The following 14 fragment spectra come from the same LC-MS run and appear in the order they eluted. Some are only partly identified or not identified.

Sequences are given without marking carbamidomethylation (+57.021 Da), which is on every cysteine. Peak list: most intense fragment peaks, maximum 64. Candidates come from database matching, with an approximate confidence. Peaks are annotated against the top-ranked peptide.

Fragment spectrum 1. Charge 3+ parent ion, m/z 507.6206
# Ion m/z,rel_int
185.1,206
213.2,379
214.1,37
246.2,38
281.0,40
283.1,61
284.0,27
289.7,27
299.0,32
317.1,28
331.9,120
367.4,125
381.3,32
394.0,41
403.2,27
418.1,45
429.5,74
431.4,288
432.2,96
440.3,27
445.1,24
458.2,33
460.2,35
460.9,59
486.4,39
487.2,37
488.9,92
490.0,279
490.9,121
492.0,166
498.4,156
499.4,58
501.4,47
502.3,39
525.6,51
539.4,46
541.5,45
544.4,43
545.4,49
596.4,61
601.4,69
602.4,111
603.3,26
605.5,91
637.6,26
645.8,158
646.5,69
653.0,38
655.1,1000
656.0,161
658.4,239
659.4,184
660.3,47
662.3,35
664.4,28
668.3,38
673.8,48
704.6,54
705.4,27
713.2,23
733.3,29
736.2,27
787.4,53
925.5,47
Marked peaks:
y3 381.3
y9^2 492.0
y10^2 541.5
y11^2 605.5
y12^2 655.1
b2 213.2
b4 440.3
b5 539.4
b6 668.3
b9 925.5
y12-18^2 645.8
a2 185.1
Possible identities:
1) IVVQVEAAN[Deamidated]SKPHK | probable, 95%

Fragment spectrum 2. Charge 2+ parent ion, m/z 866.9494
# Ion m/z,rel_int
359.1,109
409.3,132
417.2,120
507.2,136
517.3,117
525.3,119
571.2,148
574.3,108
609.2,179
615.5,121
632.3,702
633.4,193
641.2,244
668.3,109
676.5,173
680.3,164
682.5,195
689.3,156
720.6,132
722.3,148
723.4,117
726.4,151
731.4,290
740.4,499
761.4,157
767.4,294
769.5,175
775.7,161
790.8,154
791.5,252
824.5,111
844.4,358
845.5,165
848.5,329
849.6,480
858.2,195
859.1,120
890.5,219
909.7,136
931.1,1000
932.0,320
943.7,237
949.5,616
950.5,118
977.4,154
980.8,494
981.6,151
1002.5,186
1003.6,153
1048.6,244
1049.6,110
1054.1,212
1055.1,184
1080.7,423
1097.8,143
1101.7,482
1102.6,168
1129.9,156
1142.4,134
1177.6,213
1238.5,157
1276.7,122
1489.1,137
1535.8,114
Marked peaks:
y5 517.3
y6 632.3
y7 731.4
y8 844.4
y9 943.7
b10 1002.5
b11 1101.7
precursor-18^2 858.2
y6 isotope 633.4
y8 isotope 845.5
b11 isotope 1102.6
Possible identities:
1) LFDATGGQVLVN[Deamidated]GADVR | uncertain, 50%
2) something unlisted | uncertain, 50%

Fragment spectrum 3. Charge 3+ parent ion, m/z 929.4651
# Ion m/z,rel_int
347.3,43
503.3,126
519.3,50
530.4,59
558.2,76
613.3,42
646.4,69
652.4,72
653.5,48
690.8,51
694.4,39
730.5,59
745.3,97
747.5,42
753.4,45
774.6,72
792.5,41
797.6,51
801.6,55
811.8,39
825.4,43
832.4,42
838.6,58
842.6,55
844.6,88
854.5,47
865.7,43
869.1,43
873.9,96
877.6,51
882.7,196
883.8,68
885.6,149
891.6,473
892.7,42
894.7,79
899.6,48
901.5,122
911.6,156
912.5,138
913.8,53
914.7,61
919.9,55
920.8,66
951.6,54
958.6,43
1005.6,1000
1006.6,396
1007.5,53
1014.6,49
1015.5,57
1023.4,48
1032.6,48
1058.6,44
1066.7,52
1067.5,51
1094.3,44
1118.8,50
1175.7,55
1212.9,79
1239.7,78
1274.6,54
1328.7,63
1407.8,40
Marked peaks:
y3 347.3
y6 646.4
y7 745.3
y9 1005.6
y10 1118.8
y11 1175.7
y15^2 774.6
b12 1239.7
b18^2 891.6
y18-18^2 901.5
b18-18^2 882.7
y9^2 or b5-17 503.3
y9 isotope 1006.6
Possible identities:
1) GVHILQM[Oxidation]N[Deamidated]GSANPTSSGIPYVGEITAR | favoured, 65%
2) GVHILQM[Oxidation]NGSAN[Deamidated]PTSSGIPYVGEITAR | outside chance, 15%
3) GVHILQ[Deamidated]M[Oxidation]NGSANPTSSGIPYVGEITAR | outside chance, 5%

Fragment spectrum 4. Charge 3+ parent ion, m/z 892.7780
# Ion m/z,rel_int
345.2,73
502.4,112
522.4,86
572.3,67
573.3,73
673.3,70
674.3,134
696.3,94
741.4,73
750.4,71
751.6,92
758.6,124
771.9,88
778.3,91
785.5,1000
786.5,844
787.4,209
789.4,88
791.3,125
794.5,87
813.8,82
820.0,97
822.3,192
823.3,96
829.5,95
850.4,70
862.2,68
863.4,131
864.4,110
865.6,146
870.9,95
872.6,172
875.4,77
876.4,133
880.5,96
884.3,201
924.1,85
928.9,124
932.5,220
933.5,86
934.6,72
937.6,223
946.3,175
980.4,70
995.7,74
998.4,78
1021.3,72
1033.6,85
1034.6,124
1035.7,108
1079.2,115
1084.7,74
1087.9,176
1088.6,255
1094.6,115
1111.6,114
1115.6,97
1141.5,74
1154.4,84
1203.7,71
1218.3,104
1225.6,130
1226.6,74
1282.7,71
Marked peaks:
y3 345.2
y8 785.5
y10 1033.6
y20^2 1087.9
b5 502.4
b8 875.4
b15^2 822.3
b17^2 946.3
y16^2 or b16^2 872.6
y9 or b9 932.5
Possible identities:
1) LEAGMPLYGHELTTQ[Deamidated]TFPSQAGLGR isolated at M+1 | outside chance, 35%
2) LEAGMPLYGHELTTQTFPSQ[Deamidated]AGLGR isolated at M+1 | outside chance, 10%
3) something unlisted | uncertain, 55%

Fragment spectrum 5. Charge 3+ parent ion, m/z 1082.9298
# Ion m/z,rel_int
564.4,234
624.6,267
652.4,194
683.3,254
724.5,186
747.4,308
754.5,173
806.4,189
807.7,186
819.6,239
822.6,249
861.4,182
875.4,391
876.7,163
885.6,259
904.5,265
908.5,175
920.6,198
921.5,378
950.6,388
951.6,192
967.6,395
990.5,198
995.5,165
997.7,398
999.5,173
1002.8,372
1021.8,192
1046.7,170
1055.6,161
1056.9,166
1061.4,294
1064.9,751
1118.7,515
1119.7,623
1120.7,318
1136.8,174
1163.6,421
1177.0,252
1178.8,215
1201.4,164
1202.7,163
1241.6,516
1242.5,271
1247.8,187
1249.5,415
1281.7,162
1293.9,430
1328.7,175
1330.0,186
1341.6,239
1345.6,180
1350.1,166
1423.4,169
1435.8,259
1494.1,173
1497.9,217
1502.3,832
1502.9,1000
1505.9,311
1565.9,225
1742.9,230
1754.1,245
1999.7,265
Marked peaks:
y6 683.3
y9 950.6
y10 1021.8
y11 1118.7
y12 1247.8
y12^2 624.6
y23^2 1119.7
y24^2 1163.6
y26^2 1241.6
y31^2 1494.1
b6 652.4
b9 921.5
b16 1505.9
b22^2 1064.9
b31^2 1502.3
y13-18 1328.7
y21-18^2 1046.7
b9-17 904.5
y16^2 or b8 822.6
y21^2 or b22-18^2 1055.6
y9 isotope 951.6
Possible identities:
1) MKTFSGLGVSAGIGQAPALLVEPAPGLPARDPK isolated at M+1 | uncertain, 55%
2) MKTFSGLGVSAGIGQ[Deamidated]APALLVEPAPGLPARDPK | outside chance, 35%

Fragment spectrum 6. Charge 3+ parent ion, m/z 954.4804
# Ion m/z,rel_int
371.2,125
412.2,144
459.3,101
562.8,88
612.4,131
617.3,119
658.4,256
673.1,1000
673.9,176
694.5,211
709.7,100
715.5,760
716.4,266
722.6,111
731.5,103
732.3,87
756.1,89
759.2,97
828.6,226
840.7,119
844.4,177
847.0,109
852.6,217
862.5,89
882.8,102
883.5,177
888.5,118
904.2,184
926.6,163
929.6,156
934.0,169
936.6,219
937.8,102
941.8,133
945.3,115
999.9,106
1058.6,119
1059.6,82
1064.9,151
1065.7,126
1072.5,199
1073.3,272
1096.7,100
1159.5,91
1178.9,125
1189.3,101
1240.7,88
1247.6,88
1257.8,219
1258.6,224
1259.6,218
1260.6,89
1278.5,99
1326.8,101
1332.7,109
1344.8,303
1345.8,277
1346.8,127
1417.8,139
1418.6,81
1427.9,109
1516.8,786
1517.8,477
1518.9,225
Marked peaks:
y6 658.4
y7 715.5
y8 828.6
y9 929.6
y12 1247.6
y13 1344.8
y13^2 673.1
y14^2 722.6
b4 371.2
b10 1058.6
b14 1417.8
b14^2 709.7
b15 1516.8
b15^2 759.2
b25^2 1257.8
y13-18 1326.8
y7 isotope 716.4
b10 isotope 1059.6
y13 isotope 1345.8
b15 isotope 1517.8
Possible identities:
1) AAEVPTQDFVSSNAVPCGTTIGPLTATR isolated at M+1 | probable, 90%

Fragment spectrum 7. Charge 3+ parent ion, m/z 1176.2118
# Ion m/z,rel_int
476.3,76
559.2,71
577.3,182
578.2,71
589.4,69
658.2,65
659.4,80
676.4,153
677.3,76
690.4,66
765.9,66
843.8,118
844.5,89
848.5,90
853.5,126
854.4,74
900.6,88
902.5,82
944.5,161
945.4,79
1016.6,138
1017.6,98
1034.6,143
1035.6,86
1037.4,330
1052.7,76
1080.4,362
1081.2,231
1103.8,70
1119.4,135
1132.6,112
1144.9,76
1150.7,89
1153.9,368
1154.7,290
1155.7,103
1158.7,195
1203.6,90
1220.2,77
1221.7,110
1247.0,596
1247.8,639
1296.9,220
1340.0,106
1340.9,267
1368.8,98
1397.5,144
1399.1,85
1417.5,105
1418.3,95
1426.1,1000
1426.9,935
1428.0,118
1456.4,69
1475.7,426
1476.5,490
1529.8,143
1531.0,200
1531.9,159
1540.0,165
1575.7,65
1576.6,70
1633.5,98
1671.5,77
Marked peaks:
y4 476.3
y5 589.4
y6 690.4
y7 853.5
y9 1052.7
y13 1529.8
y14^2 843.8
y16^2 944.5
y18^2 1037.4
y19^2 1080.4
y20^2 1153.9
y21^2 1247.0
y22^2 1296.9
y23^2 1340.0
y24^2 1397.5
y25^2 1426.1
y26^2 1475.7
y27^2 1540.0
b5 577.3
b6 676.4
b8 848.5
b28^2 1575.7
b29^2 1633.5
b5-18 559.2
b6-18 658.2
b6-17 659.4
b10-18 1016.6
b11-17 1203.6
b10 or y9-18 1034.6
b5 isotope 578.2
b6 isotope 677.3
y7 isotope 854.4
b10-18 isotope 1017.6
Possible identities:
1) VSDFQVGDSVWFSGQSN[Deamidated]RPGCYAQYTLVDSR | uncertain, 50%
2) VSDFQVGDSVWFSGQSNRPGCYAQ[Deamidated]YTLVDSR | outside chance, 35%
3) something unlisted | outside chance, 15%

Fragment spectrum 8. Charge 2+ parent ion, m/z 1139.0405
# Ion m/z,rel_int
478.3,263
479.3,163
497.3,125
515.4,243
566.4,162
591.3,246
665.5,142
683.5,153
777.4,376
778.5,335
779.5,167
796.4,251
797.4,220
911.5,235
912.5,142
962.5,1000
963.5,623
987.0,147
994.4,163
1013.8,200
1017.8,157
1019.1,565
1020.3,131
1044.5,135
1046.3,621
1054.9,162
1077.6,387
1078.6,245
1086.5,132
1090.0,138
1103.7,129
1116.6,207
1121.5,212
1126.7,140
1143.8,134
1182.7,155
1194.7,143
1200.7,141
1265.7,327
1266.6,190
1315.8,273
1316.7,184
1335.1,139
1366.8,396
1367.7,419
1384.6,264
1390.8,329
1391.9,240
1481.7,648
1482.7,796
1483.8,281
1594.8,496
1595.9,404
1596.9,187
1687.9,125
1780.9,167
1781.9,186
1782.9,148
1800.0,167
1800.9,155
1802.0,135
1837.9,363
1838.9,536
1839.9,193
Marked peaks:
y4 478.3
y5 591.3
y6 777.4
y8 962.5
y9 1077.6
y11 1265.7
y12 1366.8
y13 1481.7
y14 1594.8
y15 1780.9
y16 1837.9
y18^2 1017.8
y19^2 1046.3
b6 497.3
b7 683.5
b8 796.4
b9 911.5
b12 1200.7
b13 1315.8
b17 1800.0
y10-18 1116.6
b7-18 665.5
b12-18 1182.7
b15-18 1482.7
b9 isotope 912.5
y8 isotope 963.5
y9 isotope 1078.6
y11 isotope 1266.6
b13 isotope 1316.7
y12 isotope 1367.7
b15-18 isotope 1483.8
y14 isotope 1595.9
b17 isotope 1800.9
Possible identities:
1) VSGPVGWIDTMGN[Deamidated]GQWLSDTR | probable, 95%

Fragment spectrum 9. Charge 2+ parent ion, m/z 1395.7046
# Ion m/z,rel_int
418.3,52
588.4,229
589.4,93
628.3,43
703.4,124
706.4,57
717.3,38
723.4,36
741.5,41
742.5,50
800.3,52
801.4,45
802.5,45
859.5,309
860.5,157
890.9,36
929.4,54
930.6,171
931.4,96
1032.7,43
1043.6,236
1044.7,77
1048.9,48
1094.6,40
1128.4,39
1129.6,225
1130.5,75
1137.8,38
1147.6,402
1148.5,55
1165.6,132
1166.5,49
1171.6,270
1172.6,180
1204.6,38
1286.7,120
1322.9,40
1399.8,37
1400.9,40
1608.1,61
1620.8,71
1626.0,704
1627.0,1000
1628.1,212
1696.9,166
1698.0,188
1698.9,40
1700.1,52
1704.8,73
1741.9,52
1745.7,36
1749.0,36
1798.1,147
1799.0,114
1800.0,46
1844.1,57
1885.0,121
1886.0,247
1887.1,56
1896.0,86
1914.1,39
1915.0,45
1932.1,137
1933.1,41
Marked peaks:
y3 418.3
y5 588.4
y6 703.4
y7 802.5
y8 859.5
y9 930.6
y10 1043.6
y12 1171.6
y13 1286.7
y14 1399.8
y16 1626.0
y17 1696.9
y18 1798.1
y19 1885.0
b11 1094.6
b12 1165.6
b20 1932.1
b12-18 1147.6
b19-17 1844.1
b20-18 1914.1
a12 1137.8
y5 isotope 589.4
y8 isotope 860.5
y9 isotope 931.4
y10 isotope 1044.7
b12 isotope 1166.5
y12 isotope 1172.6
y14 isotope 1400.9
y17 isotope 1698.0
y18 isotope 1799.0
b20 isotope 1933.1
Possible identities:
1) FTVN[Deamidated]TLTGASTAPELDGALAGVDGIGWR | probable, 85%
2) something unlisted | outside chance, 15%

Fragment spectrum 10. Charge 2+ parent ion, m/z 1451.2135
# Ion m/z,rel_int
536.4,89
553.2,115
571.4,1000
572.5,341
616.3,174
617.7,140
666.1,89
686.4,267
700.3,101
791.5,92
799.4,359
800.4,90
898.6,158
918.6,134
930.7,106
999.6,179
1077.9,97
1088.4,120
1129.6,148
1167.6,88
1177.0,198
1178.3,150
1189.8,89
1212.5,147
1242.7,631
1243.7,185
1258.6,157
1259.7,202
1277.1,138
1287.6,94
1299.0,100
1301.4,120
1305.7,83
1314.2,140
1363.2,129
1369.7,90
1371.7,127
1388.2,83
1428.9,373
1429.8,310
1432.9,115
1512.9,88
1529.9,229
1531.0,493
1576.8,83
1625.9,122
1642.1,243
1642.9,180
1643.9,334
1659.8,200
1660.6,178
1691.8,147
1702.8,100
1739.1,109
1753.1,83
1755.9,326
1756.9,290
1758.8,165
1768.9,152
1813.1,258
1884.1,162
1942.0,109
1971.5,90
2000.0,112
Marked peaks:
y5 571.4
y6 686.4
y7 799.4
y8 898.6
y9 999.6
y11 1242.7
y12 1428.9
y13 1529.9
y14 1642.9
y16 1813.1
y17 1942.0
b13 1259.7
b16 1659.8
y14-17 1625.9
y15 or b17-18 1755.9
y5 isotope 572.5
y7 isotope 800.4
y11 isotope 1243.7
y12 isotope 1429.8
Possible identities:
1) DSQGDVVN[Deamidated]SGEGLLTWNETVLDPSVIR | outside chance, 15%
2) DSQGDVVNSGEGLLTWN[Deamidated]ETVLDPSVIR | outside chance, 15%
3) DSQGDVVNSGEGLLTWNETVLDPSVIR isolated at M+1 | outside chance, 15%
4) DSQ[Deamidated]GDVVNSGEGLLTWNETVLDPSVIR | outside chance, 5%
5) something unlisted | uncertain, 50%

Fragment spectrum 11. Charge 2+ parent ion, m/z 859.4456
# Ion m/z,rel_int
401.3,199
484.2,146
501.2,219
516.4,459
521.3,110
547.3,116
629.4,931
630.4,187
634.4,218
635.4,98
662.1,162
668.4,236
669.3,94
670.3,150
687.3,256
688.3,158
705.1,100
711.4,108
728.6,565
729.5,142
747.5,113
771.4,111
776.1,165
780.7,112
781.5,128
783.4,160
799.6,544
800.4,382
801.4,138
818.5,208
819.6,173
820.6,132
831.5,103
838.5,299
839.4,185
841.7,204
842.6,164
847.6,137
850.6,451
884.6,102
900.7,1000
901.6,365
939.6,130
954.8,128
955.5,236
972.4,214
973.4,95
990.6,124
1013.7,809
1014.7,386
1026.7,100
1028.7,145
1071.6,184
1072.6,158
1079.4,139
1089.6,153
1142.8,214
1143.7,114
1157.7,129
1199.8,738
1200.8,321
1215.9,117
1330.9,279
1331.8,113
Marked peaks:
y3 401.3
y4 516.4
y5 629.4
y6 728.6
y7 799.6
y8 900.7
y9 1013.7
y10 1142.8
y11 1199.8
y12 1330.9
y14^2 780.7
b8 818.5
b10 990.6
b11 1089.6
b5-18 501.2
b7-18 687.3
b10-18 972.4
b11-18 1071.6
precursor-18^2 850.6
y5 isotope 630.4
y6 isotope 729.5
y8 isotope 901.6
y9 isotope 1014.7
y10 isotope 1143.7
y11 isotope 1200.8
y12 isotope 1331.8
Possible identities:
1) GTNN[Deamidated]MGELTAVLDLLR | favoured, 65%
2) GTN[Deamidated]NMGELTAVLDLLR | outside chance, 30%

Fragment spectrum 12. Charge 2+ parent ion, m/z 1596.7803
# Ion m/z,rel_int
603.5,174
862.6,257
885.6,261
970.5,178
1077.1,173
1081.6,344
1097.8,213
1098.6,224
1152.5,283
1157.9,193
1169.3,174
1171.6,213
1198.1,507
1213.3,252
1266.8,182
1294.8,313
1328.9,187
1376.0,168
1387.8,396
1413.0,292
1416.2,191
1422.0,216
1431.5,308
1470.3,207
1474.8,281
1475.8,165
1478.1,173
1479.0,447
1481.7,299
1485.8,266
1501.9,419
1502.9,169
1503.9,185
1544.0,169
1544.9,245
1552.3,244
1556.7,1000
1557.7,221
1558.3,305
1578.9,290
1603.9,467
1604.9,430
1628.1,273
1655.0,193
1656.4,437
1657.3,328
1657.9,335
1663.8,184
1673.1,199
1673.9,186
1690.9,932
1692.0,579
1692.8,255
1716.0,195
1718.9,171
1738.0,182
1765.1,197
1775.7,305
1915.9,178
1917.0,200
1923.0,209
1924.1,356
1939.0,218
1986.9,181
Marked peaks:
y6 603.5
y9 862.6
y15 1501.9
b8 885.6
b10 1097.8
b13 1474.8
b14 1603.9
b15 1690.9
b17 1915.9
b18 1986.9
b13 isotope 1475.8
y15 isotope 1502.9
b14 isotope 1604.9
b15 isotope 1692.0
b17 isotope 1917.0
Possible identities:
1) ALMLFDGHIVDDFESPQAETISTALASLEA isolated at M+1 | favoured, 80%
2) ALMLFDGHIVDDFESPQ[Deamidated]AETISTALASLEA | outside chance, 10%

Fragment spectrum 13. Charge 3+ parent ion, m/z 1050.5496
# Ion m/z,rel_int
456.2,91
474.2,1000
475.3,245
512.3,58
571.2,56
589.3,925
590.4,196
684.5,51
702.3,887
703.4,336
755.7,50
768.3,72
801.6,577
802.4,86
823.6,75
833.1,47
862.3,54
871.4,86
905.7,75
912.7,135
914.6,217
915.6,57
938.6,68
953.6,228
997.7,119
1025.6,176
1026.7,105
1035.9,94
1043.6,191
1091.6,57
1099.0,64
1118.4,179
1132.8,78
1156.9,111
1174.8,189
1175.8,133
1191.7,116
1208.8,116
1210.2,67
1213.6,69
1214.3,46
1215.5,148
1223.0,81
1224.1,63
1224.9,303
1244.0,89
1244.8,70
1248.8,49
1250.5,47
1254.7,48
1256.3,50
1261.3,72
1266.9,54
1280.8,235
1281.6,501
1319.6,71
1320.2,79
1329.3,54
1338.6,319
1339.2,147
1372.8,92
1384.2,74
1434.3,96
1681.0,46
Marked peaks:
y4 474.2
y5 589.3
y6 702.3
y7 801.6
y8 914.6
y9 1043.6
y10 1156.9
y12 1372.8
y19^2 1091.6
y21^2 1191.7
y23^2 1319.6
b5 512.3
b15^2 833.1
b18^2 997.7
b20^2 1118.4
b22^2 1224.9
b23^2 1281.6
b24^2 1338.6
y4-18 456.2
y5-18 571.2
y6-18 684.5
y4 isotope 475.3
y5 isotope 590.4
y6 isotope 703.4
y7 isotope 802.4
y8 isotope 915.6
Possible identities:
1) ALVDLQQTVDELN[Deamidated]HSLESIELVLDPETK | uncertain, 50%
2) ALVDLQQTVDELNHSLESIELVLDPETK isolated at M+1 | outside chance, 15%
3) ALVDLQ[Deamidated]QTVDELNHSLESIELVLDPETK | outside chance, 5%
4) something unlisted | outside chance, 30%

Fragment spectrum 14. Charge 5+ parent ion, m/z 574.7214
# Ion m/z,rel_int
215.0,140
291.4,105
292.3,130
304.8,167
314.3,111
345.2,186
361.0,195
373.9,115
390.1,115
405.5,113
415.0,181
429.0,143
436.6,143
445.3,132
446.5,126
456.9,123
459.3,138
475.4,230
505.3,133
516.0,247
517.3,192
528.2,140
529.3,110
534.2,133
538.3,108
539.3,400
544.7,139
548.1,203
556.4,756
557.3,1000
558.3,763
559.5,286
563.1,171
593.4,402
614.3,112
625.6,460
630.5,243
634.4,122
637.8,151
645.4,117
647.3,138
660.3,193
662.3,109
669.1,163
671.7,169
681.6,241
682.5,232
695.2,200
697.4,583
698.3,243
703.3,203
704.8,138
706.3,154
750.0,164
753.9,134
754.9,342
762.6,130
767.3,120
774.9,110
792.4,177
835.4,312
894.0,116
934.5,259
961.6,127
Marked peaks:
y7 792.4
y13^2 669.1
y14^2 697.4
y15^2 753.9
b5 556.4
b12^2 625.6
b5-18 538.3
b5-17 539.3
Possible identities:
1) RRGDAHSGDLALIIGFGAGLVYAGQVVR isolated at M+1 | uncertain, 60%
2) something unlisted | uncertain, 40%

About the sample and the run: The material is from Cutibacterium granulosum DSM 20700. Enzyme: trypsin. The instrument in this experiment was Orbitrap Fusion Lumos; ions were fragmented by CID. Fragment tolerance: 0.5 m/z.